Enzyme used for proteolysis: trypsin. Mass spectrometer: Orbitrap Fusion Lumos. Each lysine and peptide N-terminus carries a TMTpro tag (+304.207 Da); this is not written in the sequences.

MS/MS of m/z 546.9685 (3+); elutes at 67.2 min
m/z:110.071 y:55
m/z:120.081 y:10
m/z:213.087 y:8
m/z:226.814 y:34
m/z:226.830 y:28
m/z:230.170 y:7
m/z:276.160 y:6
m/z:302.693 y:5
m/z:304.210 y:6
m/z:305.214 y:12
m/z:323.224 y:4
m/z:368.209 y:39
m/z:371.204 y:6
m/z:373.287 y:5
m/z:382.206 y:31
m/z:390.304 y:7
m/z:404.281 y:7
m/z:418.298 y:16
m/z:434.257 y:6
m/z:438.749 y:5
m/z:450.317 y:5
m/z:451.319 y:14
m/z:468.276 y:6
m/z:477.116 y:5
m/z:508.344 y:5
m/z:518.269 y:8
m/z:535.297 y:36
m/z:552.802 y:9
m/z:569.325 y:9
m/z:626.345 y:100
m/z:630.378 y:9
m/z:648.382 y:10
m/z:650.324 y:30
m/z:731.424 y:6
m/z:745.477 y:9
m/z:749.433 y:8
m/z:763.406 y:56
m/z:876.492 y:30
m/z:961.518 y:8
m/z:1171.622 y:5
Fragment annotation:
110.071 H immonium
120.081 F immonium
305.214 cleaved tag
371.204 y3-NH3
382.206 b4++
438.749 b5++
468.276 b1
518.269 y4-NH3
535.297 y4
552.802 b7++
569.325 b2
626.345 b3
650.324 y5
763.406 b4
876.492 b5
1171.622 y10
Call: YTGHLIDFNVR
Chance of being right: 99%
Mods: only the fixed ones; Intensity explained: 62%; Backbone bonds with an ion: 7 of 10; Neutral mass: 1637.884 Da; Stretches of unproven order: F8-R11